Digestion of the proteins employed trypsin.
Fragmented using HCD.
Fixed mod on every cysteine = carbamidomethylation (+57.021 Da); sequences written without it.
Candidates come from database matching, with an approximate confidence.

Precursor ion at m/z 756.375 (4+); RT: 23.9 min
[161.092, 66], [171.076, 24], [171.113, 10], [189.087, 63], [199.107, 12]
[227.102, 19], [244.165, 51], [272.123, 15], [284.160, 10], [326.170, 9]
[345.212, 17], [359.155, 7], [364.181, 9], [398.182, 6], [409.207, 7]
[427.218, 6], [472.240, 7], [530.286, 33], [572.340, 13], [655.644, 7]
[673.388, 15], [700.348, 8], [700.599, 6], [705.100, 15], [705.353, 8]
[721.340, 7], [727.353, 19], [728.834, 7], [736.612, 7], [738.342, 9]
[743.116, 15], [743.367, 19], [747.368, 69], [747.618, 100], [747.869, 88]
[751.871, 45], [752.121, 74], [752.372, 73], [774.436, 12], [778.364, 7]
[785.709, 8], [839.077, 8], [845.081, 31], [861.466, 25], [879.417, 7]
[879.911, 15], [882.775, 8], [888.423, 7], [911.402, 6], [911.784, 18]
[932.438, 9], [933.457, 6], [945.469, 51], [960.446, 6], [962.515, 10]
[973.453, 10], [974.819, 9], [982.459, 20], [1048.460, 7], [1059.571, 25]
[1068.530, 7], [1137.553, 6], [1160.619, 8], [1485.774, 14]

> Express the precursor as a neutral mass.
(m/z − 1.00728) × 4 = 3021.471 Da.

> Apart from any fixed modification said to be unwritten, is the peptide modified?
Modifications to report: none.

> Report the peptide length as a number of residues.
Residues: 28.

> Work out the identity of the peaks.
161.09 a2+ | 171.08 b2-H2O+ | 171.11 TP-CO internal | 189.09 b2+ | 199.11 TP internal | 227.10 PE internal | 244.17 y2+ | 272.12 b3-H2O+ | 326.17 PEV internal | 345.21 y3+ | 359.16 b4-H2O+ | 398.18 PYH internal | 427.22 PEVT internal | 472.24 b5-H2O+ | 530.29 y10++ | 572.34 y5+ | 673.39 y6+ | 721.34 b20+++ | 751.87 p-H2O++++ | 752.12 p-NH3++++ | 752.37 p-NH3++++ isotope | 774.44 y7+ | 845.08 y23+++ | 861.47 y8+ | 882.78 y24+++ | 911.78 y25+++ | 945.47 y26+++ | 962.52 y9+ | 973.45 b18-H2O++ | 982.46 b18++ | 1059.57 y10+ | 1068.53 y20++ | 1160.62 y11+ | 1485.77 y14+

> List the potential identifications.
  TSTSLPYHTSSTHHPEVTPTSTTNITPK, very high, 99%

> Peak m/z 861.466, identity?
m/z 861.466 is y8+: the last 8 residues (STTNITPK), charge 1+.

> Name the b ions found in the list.
b2, b18 and b20.